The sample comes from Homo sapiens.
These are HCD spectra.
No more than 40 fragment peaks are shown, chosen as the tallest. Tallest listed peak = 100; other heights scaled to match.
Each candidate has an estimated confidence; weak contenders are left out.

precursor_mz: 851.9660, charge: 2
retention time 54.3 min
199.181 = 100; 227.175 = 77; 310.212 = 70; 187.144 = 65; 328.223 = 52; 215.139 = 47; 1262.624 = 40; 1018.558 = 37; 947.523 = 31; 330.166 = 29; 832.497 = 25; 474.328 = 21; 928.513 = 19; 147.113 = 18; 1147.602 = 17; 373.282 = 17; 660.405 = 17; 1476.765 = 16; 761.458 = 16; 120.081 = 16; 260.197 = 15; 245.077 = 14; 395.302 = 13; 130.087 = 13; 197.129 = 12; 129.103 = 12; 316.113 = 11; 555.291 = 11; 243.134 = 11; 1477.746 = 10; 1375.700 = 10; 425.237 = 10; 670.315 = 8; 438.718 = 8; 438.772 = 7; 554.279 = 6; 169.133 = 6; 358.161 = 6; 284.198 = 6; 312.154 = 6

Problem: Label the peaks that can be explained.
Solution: 129.10 = y1-H2O, 130.09 = y1-NH3, 147.11 = y1, 187.14 = int. LT-CO, 197.13 = int. LT-H2O, 199.18 = a2, 215.14 = int. LT, 227.18 = b2, 245.08 = int. DE, 260.20 = y2, 310.21 = b3-H2O, 312.15 = int. TLD-H2O, 316.11 = int. DEA, 328.22 = b3, 330.17 = int. TLD, 358.16 = int. LDE, 373.28 = y3, 474.33 = y4, 660.41 = y5, 761.46 = y6, 832.50 = y7, 947.52 = y8, 1018.56 = y9, 1147.60 = y10, 1262.62 = y11, 1375.70 = y12, 1476.77 = y13

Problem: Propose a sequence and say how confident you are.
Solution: {"LLTLDEADATWTLIK": "99%"}

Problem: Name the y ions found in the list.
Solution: y1, y2, y3, y4, y5, y6, y7, y8, y9, y10, y11, y12 and y13.